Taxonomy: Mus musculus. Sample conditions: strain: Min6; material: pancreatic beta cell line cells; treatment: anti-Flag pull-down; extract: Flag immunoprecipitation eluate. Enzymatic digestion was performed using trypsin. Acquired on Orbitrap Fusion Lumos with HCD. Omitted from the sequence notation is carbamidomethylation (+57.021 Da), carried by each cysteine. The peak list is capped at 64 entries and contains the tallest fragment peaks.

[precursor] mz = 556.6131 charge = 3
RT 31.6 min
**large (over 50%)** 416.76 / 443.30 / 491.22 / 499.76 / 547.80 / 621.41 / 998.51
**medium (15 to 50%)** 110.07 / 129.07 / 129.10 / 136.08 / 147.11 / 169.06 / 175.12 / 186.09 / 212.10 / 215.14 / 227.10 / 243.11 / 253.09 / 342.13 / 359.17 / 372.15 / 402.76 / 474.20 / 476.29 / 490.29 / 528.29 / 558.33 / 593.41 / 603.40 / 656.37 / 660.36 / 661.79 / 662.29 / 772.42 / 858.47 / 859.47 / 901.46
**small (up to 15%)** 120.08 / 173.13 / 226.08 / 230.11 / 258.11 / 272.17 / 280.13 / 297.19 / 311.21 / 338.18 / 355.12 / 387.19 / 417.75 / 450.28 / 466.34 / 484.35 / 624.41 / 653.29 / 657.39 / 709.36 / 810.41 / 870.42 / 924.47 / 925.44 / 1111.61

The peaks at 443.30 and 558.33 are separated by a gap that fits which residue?
Measured gap 115.03 versus residue mass 115.03: a match to aspartate (D).

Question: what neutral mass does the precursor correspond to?
1666.817 Da; that is (m/z − 1.00728) times 3.

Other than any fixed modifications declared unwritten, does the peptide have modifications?
No, none to report.

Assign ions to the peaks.
998.51 is y9 | 443.30 is y4 | 499.76 is y9++ | 129.10 is y1-H2O | 186.09 is b2 | 372.15 is int NQE | 169.06 is b2-NH3 | 772.42 is y7 | 901.46 is y8 | 558.33 is y5 | 342.13 is int PED | 147.11 is y1 | 297.19 is int PAK | 653.29 is b6-NH3 | 1111.61 is y10 | 657.39 is y6

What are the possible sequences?
1) GQNQELPEDVDPAKK (confidence 0.99)

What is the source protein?
Advillin (Avil, O88398), residues 767 to 781.

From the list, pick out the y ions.
y1, y4, y5, y6, y7, y8, y9 and y10.

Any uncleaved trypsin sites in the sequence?
1, on the C-terminal side of K14.